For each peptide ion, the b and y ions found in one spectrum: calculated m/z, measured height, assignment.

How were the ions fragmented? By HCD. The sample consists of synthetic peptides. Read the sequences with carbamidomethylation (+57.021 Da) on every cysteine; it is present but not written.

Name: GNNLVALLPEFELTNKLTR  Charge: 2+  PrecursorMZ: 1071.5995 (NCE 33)
<pre>
{172.072, 45} <b2>
{175.119, 14} <y1>
{276.167, 11} <y2>
{286.115, 102} <b3>
{389.251, 14} <y3>
{399.199, 125} <b4>
{498.267, 35} <b5>
{517.346, 16} <y4>
{569.304, 34} <b6>
{674.367, 49} <y11^2>
{682.388, 64} <b7>
{730.909, 15} <y12^2>
{732.436, 21} <y6>
{795.472, 24} <b8>
{845.520, 43} <y7>
{974.563, 23} <y8>
{1121.631, 58} <y9>
{1250.674, 30} <y10>
{1347.727, 999} <y11>
{1460.811, 239} <y12>
{1573.895, 136} <y13>
{1644.932, 200} <y14>
{1744.000, 57} <y15>
</pre>

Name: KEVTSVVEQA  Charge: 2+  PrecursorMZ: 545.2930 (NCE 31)
<pre>
{218.114, 292} <y2>
{258.145, 61} <b2>
{347.156, 79} <y3>
{357.213, 190} <b3>
{458.261, 77} <b4>
{545.293, 140} <y5>
{644.361, 999} <b6>
{743.430, 811} <b7>
{872.472, 358} <b8>
</pre>

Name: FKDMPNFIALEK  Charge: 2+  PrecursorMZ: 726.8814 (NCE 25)
<pre>
{147.113, 334} <y1>
{276.155, 117} <y2>
{276.171, 590} <b2>
{389.239, 99} <y3>
{391.198, 399} <b3>
{460.277, 155} <y4>
{522.238, 301} <b4>
{653.347, 399} <y11^2>
{931.525, 999} <y8>
{993.486, 71} <b8>
{1062.565, 332} <y9>
{1064.523, 103} <b9>
{1177.592, 932} <y10>
{1177.607, 932} <b10>
</pre>

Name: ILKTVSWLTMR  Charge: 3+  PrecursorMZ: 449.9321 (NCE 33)
<pre>
{175.119, 649} <y1>
{227.175, 126} <b2>
{306.159, 156} <y2>
{407.207, 999} <y3>
{456.318, 63} <b4>
{520.291, 959} <y4>
{561.310, 195} <y9^2>
{617.852, 163} <y10^2>
{642.419, 138} <b6>
{706.370, 377} <y5>
{793.403, 251} <y6>
{828.498, 69} <b7>
{892.471, 144} <y7>
{993.519, 330} <y8>
</pre>

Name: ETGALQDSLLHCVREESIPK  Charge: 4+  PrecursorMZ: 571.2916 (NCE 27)
<pre>
{147.113, 26} <y1>
{231.098, 61} <b2>
{244.166, 226} <y2>
{288.119, 10} <b3>
{359.156, 14} <b4>
{418.880, 20} <y10^3>
{444.282, 14} <y4>
{456.575, 17} <y11^3>
{479.272, 10} <y8^2>
{494.270, 17} <y12^3>
{523.280, 68} <y13^3>
{559.287, 48} <y9^2>
{561.623, 380} <y14^3>
{604.309, 683} <y15^3>
{627.817, 205} <y10^2>
{642.003, 999} <y16^3>
{665.682, 129} <y17^3>
{684.359, 144} <y11^2>
{684.690, 488} <y18^3>
{715.326, 6} <b7>
{718.372, 58} <y19^3>
{740.901, 59} <y12^2>
{784.417, 151} <y13^2>
{841.930, 333} <y14^2>
{855.417, 7} <b15^2>
{905.959, 108} <y15^2>
{962.501, 13} <y16^2>
</pre>

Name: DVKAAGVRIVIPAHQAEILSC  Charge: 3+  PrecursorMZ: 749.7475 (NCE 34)
<pre>
{179.048, 999} <y1>
{215.103, 44} <b2>
{266.081, 912} <y2>
{343.198, 23} <b3>
{379.165, 76} <y3>
{399.235, 21} <b8^2>
{414.235, 88} <b4>
{455.777, 10} <b9^2>
{485.272, 27} <b5>
{492.249, 14} <y4>
{505.311, 31} <b10^2>
{561.853, 44} <b11^2>
{610.380, 30} <b12^2>
{645.898, 71} <b13^2>
{714.428, 190} <b14^2>
{778.457, 191} <b15^2>
{813.976, 187} <b16^2>
{878.497, 385} <b17^2>
{917.504, 9} <y17^2>
{935.039, 120} <b18^2>
{953.022, 31} <y18^2>
{991.581, 36} <b19^2>
{1009.615, 38} <b10>
{1035.097, 12} <b20^2>
{1122.699, 155} <b11>
{1125.536, 11} <y10>
{1290.789, 59} <b13>
{1427.848, 15} <b14>
</pre>

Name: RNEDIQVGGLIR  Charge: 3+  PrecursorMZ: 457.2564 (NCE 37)
<pre>
{175.119, 138} <y1>
{200.601, 4} <b3^2>
{201.147, 6} <y3^2>
{229.658, 2} <y4^2>
{258.114, 13} <b4^2>
{258.169, 1} <y5^2>
{271.151, 21} <b2>
{288.203, 44} <y2>
{314.656, 3} <b5^2>
{400.194, 84} <b3>
{401.287, 22} <y3>
{428.220, 2} <b7^2>
{458.309, 83} <y4>
{485.241, 1} <b9^2>
{515.221, 999} <b4>
{515.330, 541} <y5>
{614.398, 260} <y6>
{628.305, 192} <b5>
{742.457, 34} <y7>
{756.363, 150} <b6>
{912.453, 1} <b8>
{969.475, 2} <b9>
</pre>

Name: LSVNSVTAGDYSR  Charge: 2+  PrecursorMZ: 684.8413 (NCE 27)
<pre>
{175.119, 18} <y1>
{201.123, 114} <b2>
{262.151, 19} <y2>
{300.192, 17} <b3>
{385.177, 13} <y7^2>
{414.235, 77} <b4>
{425.214, 88} <y3>
{501.267, 45} <b5>
{535.249, 24} <y10^2>
{540.241, 27} <y4>
{584.783, 53} <y11^2>
{597.263, 270} <y5>
{600.335, 26} <b6>
{628.299, 7} <y12^2>
{668.300, 260} <y6>
{701.383, 12} <b7>
{769.348, 999} <y7>
{772.420, 11} <b8>
{868.416, 271} <y8>
{955.448, 331} <y9>
{1069.491, 408} <y10>
{1168.559, 71} <y11>
{1255.591, 52} <y12>
</pre>